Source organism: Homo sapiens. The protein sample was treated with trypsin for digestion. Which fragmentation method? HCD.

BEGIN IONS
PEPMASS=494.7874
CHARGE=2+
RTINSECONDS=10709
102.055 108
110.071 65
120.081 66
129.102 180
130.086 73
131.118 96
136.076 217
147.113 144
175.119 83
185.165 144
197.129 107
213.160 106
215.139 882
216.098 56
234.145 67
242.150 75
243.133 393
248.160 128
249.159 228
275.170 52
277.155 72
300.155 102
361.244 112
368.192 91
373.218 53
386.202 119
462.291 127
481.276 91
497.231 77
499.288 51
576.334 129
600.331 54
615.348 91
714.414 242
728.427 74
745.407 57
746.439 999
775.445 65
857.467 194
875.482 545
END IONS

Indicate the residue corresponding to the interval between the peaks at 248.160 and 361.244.
For a gap of 113.084, the match is leucine or isoleucine (L/I), with residue mass 113.084.

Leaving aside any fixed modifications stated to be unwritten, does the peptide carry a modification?
Modifications to report: none.

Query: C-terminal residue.
Lysine (K)

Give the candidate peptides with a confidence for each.
IEGLNTLTK
Certainty: 0.99

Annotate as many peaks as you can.
* 102.055 = imm. E
* 129.102 = y1-H2O+
* 130.086 = y1-NH3+
* 147.113 = y1+
* 215.139 = a2+
* 216.098 = int(NT)
* 243.133 = b2+
* 248.160 = y2+
* 300.155 = b3+
* 361.244 = y3+
* 386.202 = int(GLNT)
* 462.291 = y4+
* 576.334 = y5+
* 728.427 = y7-H2O+
* 746.439 = y7+
* 857.467 = y8-H2O+
* 875.482 = y8+

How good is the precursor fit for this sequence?
The calculated m/z comes out at 494.7873, for an error of +0.2 ppm.

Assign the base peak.
The identity of the m/z 746.439 peak is y7+: the last 7 residues (GLNTLTK), charge 1+.